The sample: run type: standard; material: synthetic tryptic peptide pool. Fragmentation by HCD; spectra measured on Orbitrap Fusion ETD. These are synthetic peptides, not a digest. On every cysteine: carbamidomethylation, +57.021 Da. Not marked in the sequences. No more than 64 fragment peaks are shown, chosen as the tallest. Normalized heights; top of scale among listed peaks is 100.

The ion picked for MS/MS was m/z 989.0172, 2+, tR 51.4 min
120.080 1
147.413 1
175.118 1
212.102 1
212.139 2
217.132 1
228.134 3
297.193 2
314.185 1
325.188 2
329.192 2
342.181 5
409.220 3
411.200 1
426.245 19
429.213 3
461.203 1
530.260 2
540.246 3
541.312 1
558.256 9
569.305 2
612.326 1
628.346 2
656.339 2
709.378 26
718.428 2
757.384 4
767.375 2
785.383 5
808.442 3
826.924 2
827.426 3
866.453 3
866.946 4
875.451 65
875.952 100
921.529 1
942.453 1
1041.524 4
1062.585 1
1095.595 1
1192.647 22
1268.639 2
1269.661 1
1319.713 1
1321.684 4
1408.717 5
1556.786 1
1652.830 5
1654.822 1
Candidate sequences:
1) GGLPPFSEPSSLVPWPPGR - 0.99
Elemental formula: C93H137N23O25; Monoisotopic mass: 1976.0156 Da; Explained intensity: 93%; Cleavages seen: 13 of 18; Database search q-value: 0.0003; Measured neutral mass: 1976.020 Da; Residues the ladder does not order: G1-L3, P5-F6, P17-G18
Annotated peaks:
120.080 → immonium F
175.118 → y1
228.134 → b3
297.193 → a4
325.188 → b4
329.192 → y3
342.181 → int(PPF)
409.220 → y4-NH3
426.245 → y4
429.213 → int(PPFS)
461.203 → int(PFSE)
541.312 → a6
558.256 → int(PPFSE)
569.305 → b6
612.326 → y5
628.346 → a7
656.339 → b7
709.378 → y6
757.384 → a8
767.375 → b8-H2O
785.383 → b8
808.442 → y7
826.924 → y15++
827.426 → y15++ isotope
866.453 → y16-H2O++
866.946 → y16-NH3++
875.451 → y16++
875.952 → y16++ isotope
921.529 → y8
1095.595 → y10
1192.647 → y11
1268.639 → b13
1269.661 → b13 isotope
1321.684 → y12
1408.717 → y13
1652.830 → y15